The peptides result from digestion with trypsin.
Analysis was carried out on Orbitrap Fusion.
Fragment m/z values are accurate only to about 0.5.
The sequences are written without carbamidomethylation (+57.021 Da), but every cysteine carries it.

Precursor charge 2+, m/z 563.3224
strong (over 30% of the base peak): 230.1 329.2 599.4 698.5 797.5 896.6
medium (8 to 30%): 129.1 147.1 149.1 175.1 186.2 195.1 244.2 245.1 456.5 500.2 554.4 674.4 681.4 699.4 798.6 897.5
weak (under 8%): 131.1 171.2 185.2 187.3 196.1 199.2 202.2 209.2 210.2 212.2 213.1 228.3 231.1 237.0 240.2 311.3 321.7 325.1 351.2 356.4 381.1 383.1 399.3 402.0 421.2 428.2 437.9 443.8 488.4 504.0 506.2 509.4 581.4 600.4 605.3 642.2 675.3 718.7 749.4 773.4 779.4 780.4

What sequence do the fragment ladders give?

The neutral mass calculated from the precursor m/z 563.3224 and charge 2+ is 1124.630 Da.

The y series is read from the C-terminus and starts from water plus a proton (19.018):
y1 175.1: +156.1 = R
y3 399.3: +224.2 = maybe H + S; order not shown
y4 500.2: +100.9 = T
y5 599.4: +99.2 = V
y6 698.5: +99.1 = V
y7 797.5: +99.0 = V
y8 896.6: +99.1 = V
Spacing between the final y ion and MH+: 229.0 = maybe D + N, or K/Q + T; order not shown

The b series goes from the N-terminus, and its starting value is a proton (1.007):
b2 230.1: +229.1 = maybe D + N, or K/Q + T; order not shown
b3 329.2: +99.1 = V
b4 428.2: +99.0 = V

Putting the steps together: {229.1}VVVVT{224.2}R. This is not a full sequence.

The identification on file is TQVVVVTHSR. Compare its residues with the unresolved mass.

229.1: TQ, 229.106 by calculation
224.2: HS, 224.091 by calculation
Whole peptide: calculated 1124.630 Da, measured 1124.630.

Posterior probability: 0.99
Annotated peaks: 175.1 y1 | 399.3 y3 | 500.2 y4 | 599.4 y5 | 698.5 y6 | 797.5 y7 | 896.6 y8 | 230.1 b2 | 329.2 b3 | 428.2 b4 | 244.2 y2-H2O | 245.1 y2-NH3 | 581.4 y5-H2O | 681.4 y6-NH3 | 779.4 y7-H2O | 212.2 b2-H2O | 213.1 b2-NH3 | 311.3 b3-H2O | 509.4 b5-H2O | 202.2 a2 | 554.4 prec-H2O++ | 600.4 y5 isotope | 699.4 y6 isotope | 798.6 y7 isotope | 897.5 y8 isotope